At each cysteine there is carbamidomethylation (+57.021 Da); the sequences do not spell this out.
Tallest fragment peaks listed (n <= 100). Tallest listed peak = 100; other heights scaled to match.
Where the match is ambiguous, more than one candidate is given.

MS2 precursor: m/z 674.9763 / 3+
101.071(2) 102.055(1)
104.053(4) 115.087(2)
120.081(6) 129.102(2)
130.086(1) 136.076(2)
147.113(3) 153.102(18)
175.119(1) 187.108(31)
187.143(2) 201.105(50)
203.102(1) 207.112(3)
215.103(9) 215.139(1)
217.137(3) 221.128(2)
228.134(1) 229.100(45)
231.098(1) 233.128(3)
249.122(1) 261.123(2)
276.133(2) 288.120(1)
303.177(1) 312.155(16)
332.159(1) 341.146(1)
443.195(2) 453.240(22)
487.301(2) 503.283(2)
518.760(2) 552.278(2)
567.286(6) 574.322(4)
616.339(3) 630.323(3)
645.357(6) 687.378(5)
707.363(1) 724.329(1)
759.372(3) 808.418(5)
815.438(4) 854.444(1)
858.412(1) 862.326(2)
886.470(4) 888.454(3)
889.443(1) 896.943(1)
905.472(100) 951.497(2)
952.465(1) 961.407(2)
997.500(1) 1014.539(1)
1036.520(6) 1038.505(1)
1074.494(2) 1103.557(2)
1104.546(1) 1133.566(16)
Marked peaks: 175.119: y1 +R, 303.177: y2 +Q, 487.301: y4 +AL, 616.339: y5 +E, 687.378: y6 +A, 815.438: y7 +Q, 886.470: y8 +A, 1014.539: y9 +Q, 288.120: b3 +ADT, 862.326: b9, 997.500: y9-NH3, 759.372: y14-H2O++, 341.146: b4-H2O, 101.071: imm. Q, 102.055: imm. E, 104.053: imm. M, 120.081: imm. F
Candidates, best first:
- ADTAEDAGMFQAQAEALQR [fairly confident, 90%]
Calculated monoisotopic mass: 2021.9113 Da; Precursor mass error: -2.1 ppm; Bond coverage: 10 of 18; Observed mass: 2021.907 Da; Order not shown by the fragments: A1-T3, A4-M9, A16-L17
Probably co-isolated: DVPMPYAANLEK [z=2] - 147.113: y1, 215.103: b2, 312.155: b3, 443.195: b4, 503.283: y4, 574.322: y5, 645.357: y6, 808.418: y7, 905.472: y8, 1036.520: y9, 1133.566: y10

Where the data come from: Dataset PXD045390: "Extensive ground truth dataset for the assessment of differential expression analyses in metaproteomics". Digest: trypsin. The mass spectrometer used was Orbitrap Exploris 480, with HCD as the fragmentation method.